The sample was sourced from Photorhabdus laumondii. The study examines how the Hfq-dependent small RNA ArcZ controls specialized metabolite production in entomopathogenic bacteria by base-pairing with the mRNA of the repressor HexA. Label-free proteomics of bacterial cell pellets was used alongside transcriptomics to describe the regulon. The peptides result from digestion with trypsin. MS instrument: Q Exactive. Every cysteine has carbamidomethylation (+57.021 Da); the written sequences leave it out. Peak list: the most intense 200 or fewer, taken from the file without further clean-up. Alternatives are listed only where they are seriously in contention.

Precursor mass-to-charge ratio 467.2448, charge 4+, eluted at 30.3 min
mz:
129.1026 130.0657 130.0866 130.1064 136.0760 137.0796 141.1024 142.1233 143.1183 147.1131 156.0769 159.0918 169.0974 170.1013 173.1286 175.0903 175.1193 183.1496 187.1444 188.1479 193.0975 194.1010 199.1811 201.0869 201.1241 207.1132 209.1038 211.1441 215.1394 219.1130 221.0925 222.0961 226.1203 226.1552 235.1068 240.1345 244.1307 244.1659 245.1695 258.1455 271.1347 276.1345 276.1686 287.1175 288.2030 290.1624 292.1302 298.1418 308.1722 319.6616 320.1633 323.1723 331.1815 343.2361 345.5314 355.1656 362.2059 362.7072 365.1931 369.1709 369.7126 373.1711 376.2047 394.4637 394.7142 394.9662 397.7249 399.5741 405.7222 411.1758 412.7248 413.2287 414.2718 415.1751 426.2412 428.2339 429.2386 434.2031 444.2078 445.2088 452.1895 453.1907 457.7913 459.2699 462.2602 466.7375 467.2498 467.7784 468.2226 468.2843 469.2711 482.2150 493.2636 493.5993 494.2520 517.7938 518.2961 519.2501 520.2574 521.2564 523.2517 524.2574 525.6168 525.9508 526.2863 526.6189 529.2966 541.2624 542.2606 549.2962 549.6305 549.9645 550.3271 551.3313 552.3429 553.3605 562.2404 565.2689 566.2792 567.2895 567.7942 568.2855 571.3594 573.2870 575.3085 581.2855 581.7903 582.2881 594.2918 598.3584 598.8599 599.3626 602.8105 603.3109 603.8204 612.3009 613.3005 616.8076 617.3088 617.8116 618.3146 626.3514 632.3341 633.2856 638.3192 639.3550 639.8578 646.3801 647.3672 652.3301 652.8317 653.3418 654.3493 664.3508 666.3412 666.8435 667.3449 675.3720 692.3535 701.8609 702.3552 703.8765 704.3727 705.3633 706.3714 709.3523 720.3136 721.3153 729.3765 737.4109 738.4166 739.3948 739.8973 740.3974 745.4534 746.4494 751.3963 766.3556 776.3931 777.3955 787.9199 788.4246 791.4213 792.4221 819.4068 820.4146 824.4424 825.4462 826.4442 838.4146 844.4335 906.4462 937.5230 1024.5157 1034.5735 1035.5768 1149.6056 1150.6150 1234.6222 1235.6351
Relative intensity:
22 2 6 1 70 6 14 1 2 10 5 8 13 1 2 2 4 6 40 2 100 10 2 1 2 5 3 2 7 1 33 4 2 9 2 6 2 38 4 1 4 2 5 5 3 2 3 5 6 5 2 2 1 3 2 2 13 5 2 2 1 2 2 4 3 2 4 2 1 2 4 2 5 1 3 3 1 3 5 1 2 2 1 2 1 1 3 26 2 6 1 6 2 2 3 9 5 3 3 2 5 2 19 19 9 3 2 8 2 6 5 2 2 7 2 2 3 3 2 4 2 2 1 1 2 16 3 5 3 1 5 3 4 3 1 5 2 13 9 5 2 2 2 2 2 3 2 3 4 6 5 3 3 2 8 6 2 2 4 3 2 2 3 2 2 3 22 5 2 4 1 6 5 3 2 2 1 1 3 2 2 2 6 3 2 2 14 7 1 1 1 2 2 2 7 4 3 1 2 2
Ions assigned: y(1) = 147.1131; y(2) = 244.1659; y(3) = 343.2361; y(4) = 414.2718; y(5) = 551.3313; y(5)++ = 276.1686; y(6) = 737.4109; y(7) = 824.4424; y(7)++ = 412.7248; y(8) = 937.5230; y(8)++ = 469.2711; y(9) = 1034.5735; y(9)++ = 517.7938; y(9)+++ = 345.5314; y(10) = 1149.6056; y(10)++ = 575.3085; y(11)++ = 639.3550; y(12)++ = 703.8765; y(13)++ = 739.3948; y(13)+++ = 493.2636; y(14)++ = 787.9199; y(14)+++ = 525.6168; y(14)++++ = 394.4637; y(15)+++ = 549.2962; b(2) = 221.0925; b(3) = 292.1302; y(1)-H2O = 129.1026; y(1)-NH3 = 130.0866; y(2)-H2O = 226.1552; b(10)-H2O = 1024.5157; a(2) = 193.0975; parent++++ = 467.2498; int. AP-CO = 141.1024; int. AP = 169.0974; int. IS-CO = 173.1286; int. PI-CO = 183.1496; int. AE = 201.0869; int. IS = 201.1241; int. YA-CO = 207.1132; int. HA = 209.1038; int. PI = 211.1441; int. YA = 235.1068; int. APA = 240.1345; int. KD = 244.1307; int. EK = 258.1455; int. PAE = 298.1418; int. HAV = 308.1722; int. EKD-H2O = 355.1656; int. EKD = 373.1711; int. SWH = 411.1758; int. PAEK = 426.2412; int. AEKD = 444.2078; int. SWHA = 482.2150; int. WHAV = 494.2520; int. ISWH = 524.2574; int. PAEKD = 541.2624; int. PAEKDP = 638.3192; int. PISWHA = 692.3535; imm(Y) = 136.0760; imm(W) = 159.0918; y(1)-H2O isotope = 130.1064; imm(Y) isotope = 137.0796; int. AP isotope = 170.1013; a(2) isotope = 194.1010; b(2) isotope = 222.0961; y(2) isotope = 245.1695; y(14)++++ isotope = 394.7142; y(14)++++ 2nd isotope = 394.9662; y(7)++ isotope = 413.2287; int. AEKD isotope = 445.2088; y(13)+++ isotope = 493.5993; y(9)++ isotope = 518.2961; y(14)+++ isotope = 525.9508; y(14)+++ 2nd isotope = 526.2863; y(14)+++ 3rd isotope = 526.6189; int. PAEKD isotope = 542.2606; y(15)+++ isotope = 549.6305; y(15)+++ 2nd isotope = 549.9645; y(5) isotope = 552.3429; y(11)++ isotope = 639.8578; y(12)++ isotope = 704.3727; y(6) isotope = 738.4166; y(13)++ isotope = 739.8973; y(13)++ 2nd isotope = 740.3974; y(14)++ isotope = 788.4246; y(7) isotope = 825.4462; y(7) 2nd isotope = 826.4442; y(9) isotope = 1035.5768; y(10) isotope = 1150.6150
Peptide call: GYAPAEKDPISWHAVPK
Reliability: almost certain, 99%
PTMs: none
Elemental formula: C87H128N22O24
Calculated monoisotopic mass: 1864.9472 Da
Precursor mass error: +1.6 ppm
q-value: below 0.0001
Source protein: 1-deoxy-D-xylulose-5-phosphate synthase (dxs, Q7N0J7)
Residues: 287-303
Species: Photorhabdus laumondii
Neutral mass: 1864.950 Da